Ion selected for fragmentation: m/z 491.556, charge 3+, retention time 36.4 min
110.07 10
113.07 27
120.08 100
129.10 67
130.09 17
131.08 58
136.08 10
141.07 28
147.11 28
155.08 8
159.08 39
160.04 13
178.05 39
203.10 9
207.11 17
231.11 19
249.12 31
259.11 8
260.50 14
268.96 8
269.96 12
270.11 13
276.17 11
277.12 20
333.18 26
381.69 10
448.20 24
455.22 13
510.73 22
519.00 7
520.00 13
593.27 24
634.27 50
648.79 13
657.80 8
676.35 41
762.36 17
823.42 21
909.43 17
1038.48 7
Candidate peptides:
1) GTEFEFKGEN[Deamidated]GEK: very high
Modifications: deamidation on N10 | Calculated monoisotopic mass: 1471.6467 Da | Bond coverage: 9 of 12 | Observed mass: 1471.646 Da | Order not shown by the fragments: G1-T2, G8-E9, G11-E12
Peak labels: 120.08 (imm. F), 129.10 (y1-H2O), 131.08 (a2), 634.27 (y6), 159.08 (b2), 249.12 (int. EF-CO), 141.07 (b2-H2O), 147.11 (y1), 333.18 (y3), 593.27 (y10 2+), 448.20 (y4), 510.73 (y9-H2O 2+), 277.12 (int. EF), 909.43 (y8), 762.36 (y7), 130.09 (y1-NH3), 455.22 (y8 2+), 648.79 (y11-H2O 2+), 270.11 (b3-H2O), 276.17 (int. FK), 381.69 (y7 2+), 259.11 (int. EF-H2O), 657.80 (y11 2+), 1038.48 (y9)

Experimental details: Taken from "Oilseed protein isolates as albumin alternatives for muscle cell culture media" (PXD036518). Experimental condition: organism: Brassica napus; material: rapeseed protein isolate; extract: alkaline extraction, acid precipitation, soluble at pH 7.2, ultrafiltration 3 kDa. Enzymatic digestion was performed using trypsin. Fragmentation was carried out by HCD, with Orbitrap Exploris 480 as the instrument.